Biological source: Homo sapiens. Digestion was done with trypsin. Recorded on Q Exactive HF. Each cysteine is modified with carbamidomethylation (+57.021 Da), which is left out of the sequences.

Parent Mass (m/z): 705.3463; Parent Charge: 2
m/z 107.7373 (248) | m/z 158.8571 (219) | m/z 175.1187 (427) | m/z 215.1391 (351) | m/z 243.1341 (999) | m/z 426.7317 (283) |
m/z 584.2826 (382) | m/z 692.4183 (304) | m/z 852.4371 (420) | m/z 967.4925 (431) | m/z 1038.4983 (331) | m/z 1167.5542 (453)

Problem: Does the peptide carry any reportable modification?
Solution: Modifications to report: none.

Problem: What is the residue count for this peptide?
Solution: Length: 11 residues.

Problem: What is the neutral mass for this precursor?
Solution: First m/z − 1.00728, then × 2: 1408.678 Da.

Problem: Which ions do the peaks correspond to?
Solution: 175.12 y1 +R, 692.42 y5, 426.73 y6^2 +C, 1167.55 y9 +EAD, 584.28 y9^2, 243.13 b2 +IE, 215.14 a2

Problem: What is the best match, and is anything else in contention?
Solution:
1) IEEADCKNKFR (99%)

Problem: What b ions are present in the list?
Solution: b2.